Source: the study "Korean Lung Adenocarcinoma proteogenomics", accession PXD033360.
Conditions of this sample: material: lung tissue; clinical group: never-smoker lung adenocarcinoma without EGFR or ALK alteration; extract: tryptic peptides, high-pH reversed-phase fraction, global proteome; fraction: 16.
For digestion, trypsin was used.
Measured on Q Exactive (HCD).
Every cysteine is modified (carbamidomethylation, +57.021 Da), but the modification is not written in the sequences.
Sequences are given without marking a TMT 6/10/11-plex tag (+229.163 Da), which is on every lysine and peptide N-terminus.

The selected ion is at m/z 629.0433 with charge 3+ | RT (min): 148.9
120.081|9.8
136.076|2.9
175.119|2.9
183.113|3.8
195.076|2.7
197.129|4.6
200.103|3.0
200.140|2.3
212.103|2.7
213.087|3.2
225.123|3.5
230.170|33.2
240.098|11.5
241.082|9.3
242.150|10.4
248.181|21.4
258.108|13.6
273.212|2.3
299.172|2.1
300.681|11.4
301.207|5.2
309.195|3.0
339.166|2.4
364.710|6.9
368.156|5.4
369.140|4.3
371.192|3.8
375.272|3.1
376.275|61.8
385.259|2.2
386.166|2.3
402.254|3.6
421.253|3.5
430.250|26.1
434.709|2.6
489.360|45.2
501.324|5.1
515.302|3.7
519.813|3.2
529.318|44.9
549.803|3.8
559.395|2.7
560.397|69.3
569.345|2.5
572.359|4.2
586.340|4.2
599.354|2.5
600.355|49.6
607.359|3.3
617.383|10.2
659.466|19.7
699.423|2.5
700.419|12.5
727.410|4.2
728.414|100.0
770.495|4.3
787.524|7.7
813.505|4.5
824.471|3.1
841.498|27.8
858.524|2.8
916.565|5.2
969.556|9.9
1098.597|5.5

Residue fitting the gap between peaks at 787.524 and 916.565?
The spacing comes out at 129.041. That corresponds to glutamate (E), residue mass 129.043.

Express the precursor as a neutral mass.
First m/z − 1.00728, then × 3: 1884.108 Da.

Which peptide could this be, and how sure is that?
- AEVAQLQEQVALK (confidence 0.99)

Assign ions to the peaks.
376.275 is y1+, 489.360 is y2+, 560.397 is y3+, 659.466 is y4+, 787.524 is y5+, 916.565 is y6+, 301.207 is b1+, 430.250 is b2+, 529.318 is b3+, 600.355 is b4+, 728.414 is b5+, 841.498 is b6+, 969.556 is b7+, 1098.597 is b8+, 770.495 is y5-NH3+, 824.471 is b6-NH3+, 273.212 is a1+, 402.254 is a2+, 501.324 is a3+, 572.359 is a4+, 700.419 is a5+, 813.505 is a6+, 200.103 is AQ internal, 240.098 is QE-H2O internal, 242.150 is QL internal, 258.108 is QE internal, 299.172 is VAQ internal, 368.156 is QEQ-H2O internal, 371.192 is LQE internal, 386.166 is QEQ internal, 230.170 is intact tag